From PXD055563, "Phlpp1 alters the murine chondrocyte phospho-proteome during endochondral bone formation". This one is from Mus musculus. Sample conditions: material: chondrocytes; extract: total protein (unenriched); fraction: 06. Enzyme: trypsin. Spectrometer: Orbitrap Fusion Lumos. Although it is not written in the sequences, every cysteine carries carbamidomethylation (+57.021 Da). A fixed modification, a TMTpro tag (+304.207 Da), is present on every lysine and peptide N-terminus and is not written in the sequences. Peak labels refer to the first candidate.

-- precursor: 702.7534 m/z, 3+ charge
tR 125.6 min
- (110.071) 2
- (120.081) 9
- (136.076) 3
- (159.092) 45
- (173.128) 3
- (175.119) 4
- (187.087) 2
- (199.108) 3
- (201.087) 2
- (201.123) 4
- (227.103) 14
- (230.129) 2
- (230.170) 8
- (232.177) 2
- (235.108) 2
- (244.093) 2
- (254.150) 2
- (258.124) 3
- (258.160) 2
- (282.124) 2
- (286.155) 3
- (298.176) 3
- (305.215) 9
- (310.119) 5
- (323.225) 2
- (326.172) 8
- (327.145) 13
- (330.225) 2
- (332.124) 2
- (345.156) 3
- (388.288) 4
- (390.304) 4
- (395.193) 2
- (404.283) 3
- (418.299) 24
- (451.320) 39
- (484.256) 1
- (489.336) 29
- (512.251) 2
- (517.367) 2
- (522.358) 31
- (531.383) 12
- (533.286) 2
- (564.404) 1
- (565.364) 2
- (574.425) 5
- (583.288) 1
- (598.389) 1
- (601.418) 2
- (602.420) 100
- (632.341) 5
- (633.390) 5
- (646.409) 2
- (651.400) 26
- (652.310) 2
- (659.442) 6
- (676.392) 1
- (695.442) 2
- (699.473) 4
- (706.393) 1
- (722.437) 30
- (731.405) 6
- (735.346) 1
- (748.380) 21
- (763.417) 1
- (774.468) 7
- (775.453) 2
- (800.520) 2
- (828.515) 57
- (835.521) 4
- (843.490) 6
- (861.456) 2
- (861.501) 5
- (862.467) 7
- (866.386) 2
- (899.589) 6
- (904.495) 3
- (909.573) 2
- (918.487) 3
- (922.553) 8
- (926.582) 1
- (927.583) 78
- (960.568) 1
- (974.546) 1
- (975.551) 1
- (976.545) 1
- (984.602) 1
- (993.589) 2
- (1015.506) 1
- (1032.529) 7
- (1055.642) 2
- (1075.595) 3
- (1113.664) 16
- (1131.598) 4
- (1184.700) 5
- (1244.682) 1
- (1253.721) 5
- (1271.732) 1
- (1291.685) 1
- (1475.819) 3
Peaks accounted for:
451.320 y1 +K
522.358 y2 +A
651.400 y3 +E
722.437 y4 +A
835.521 y5 +L
922.553 y6 +S
993.589 y7 +A
418.299 b1 +L
489.336 b2 +A
602.420 b3 +I
699.473 b4 +P
828.515 b5 +E
927.583 b6 +V
1113.664 b7 +W
1184.700 b8 +A
1271.732 b9 +S
633.390 y3-H2O
909.573 b6-H2O
1253.721 b9-H2O
390.304 a1
574.425 a3
800.520 a5
899.589 a6
173.128 int. SL-CO
199.108 int. PE-CO
201.087 int. AE
201.123 int. SL
227.103 int. PE
230.129 int. WA-CO
258.124 int. WA
258.160 int. VW-CO
286.155 int. VW
326.172 int. PEV
327.145 int. WAS-H2O
345.156 int. WAS
512.251 int. PEVW
583.288 int. PEVWA
159.092 immonium W
305.215 tag ion
What it could be:
1. LAIPEVWASLAEAK - very high
Precursor mass error: +0.1 ppm
Share of listed intensity explained: 75%
Bond coverage: 13 of 13
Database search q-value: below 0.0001
Protein: tRNA (32-2'-O)-methyltransferase regulator THADA (Thada, A8C756)
Position in protein: 1514-1527
Organism: Mus musculus
Order not fixed by the main ion series: none